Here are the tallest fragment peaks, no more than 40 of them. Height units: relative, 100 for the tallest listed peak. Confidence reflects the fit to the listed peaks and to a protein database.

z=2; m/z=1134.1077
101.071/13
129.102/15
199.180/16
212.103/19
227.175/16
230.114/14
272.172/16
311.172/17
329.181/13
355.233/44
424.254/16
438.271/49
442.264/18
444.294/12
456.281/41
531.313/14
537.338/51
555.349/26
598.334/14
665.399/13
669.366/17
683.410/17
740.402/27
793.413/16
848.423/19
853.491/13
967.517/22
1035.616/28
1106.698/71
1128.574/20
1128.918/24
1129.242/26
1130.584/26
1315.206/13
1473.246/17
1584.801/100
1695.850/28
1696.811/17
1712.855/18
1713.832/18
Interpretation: IIQTVQPDEIYNLAAQSHVK, 0.99
Modifications: none
Theoretical neutral mass: 2266.1957 Da
Explained intensity: 66%
Backbone bonds with an ion: 10 of 19
From protein: GDP-mannose 4,6-dehydratase (gmd, B2URI9)
Observed mass: 2266.201 Da
Peak assignments: 598.334 y(5)+, 669.366 y(6)+, 740.402 y(7)+, 853.491 y(8)+, 1130.584 y(10)+, 1584.801 y(14)+, 1712.855 y(15)+, 227.175 b(2)+, 355.233 b(3)+, 456.281 b(4)+, 555.349 b(5)+, 683.410 b(6)+, 129.102 y(1)-H2O+, 1695.850 y(15)-NH3+, 848.423 y(15)-NH3++, 438.271 b(4)-H2O+, 537.338 b(5)-H2O+, 665.399 b(6)-H2O+, 199.180 a(2)+, 212.103 internal-QT-H2O, 230.114 internal-QT, 311.172 internal-QTV-H2O, 329.181 internal-QTV, 442.264 internal-IQTV, 101.071 imm Q

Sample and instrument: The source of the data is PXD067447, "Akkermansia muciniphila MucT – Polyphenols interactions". The material is from Akkermansia muciniphila ATCC BAA-835. Protein digestion was performed with trypsin. Run on Orbitrap Exploris 480, fragmented with HCD.